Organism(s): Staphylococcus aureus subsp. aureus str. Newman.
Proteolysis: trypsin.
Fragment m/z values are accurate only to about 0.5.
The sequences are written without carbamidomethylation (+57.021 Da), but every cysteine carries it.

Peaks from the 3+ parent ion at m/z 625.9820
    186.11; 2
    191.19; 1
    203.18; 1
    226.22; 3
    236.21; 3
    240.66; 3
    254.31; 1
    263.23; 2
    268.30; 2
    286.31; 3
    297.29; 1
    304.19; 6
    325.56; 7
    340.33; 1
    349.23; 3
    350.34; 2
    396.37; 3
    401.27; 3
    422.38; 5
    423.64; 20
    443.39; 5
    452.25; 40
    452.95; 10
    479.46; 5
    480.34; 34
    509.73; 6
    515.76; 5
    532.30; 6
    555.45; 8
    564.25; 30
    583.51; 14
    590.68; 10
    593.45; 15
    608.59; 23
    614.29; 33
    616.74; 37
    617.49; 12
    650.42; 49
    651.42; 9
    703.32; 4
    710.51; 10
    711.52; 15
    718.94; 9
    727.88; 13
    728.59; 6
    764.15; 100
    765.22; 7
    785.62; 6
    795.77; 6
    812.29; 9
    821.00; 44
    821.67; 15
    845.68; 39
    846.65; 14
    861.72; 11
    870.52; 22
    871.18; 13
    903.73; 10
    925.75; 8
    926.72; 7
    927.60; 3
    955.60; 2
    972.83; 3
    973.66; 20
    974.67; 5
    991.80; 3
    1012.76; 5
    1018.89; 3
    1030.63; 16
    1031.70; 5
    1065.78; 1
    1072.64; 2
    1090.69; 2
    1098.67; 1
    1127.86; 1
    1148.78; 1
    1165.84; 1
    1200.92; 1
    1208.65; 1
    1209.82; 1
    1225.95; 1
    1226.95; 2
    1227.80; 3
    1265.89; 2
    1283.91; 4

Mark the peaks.
286.31 y2 | 480.34 y4 | 593.45 y5 | 650.42 y6 | 903.73 y9 | 452.25 y9²⁺ | 1165.84 y11 | 583.51 y11²⁺ | 785.62 y15²⁺ | 821.00 y16²⁺ | 870.52 y17²⁺ | 236.21 b2 | 422.38 b4 | 711.52 b7 | 973.66 b9 | 1030.63 b10 | 564.25 b11²⁺ | 614.29 b12²⁺ | 1283.91 b13 | 812.29 y16-H2O²⁺ | 861.72 y17-H2O²⁺ | 955.60 b9-H2O | 555.45 b11-H2O²⁺ | 651.42 y6 isotope | 974.67 b9 isotope | 1031.70 b10 isotope

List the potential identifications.
K(+8)VADSSDFDGPVGIGHTR(+10), very high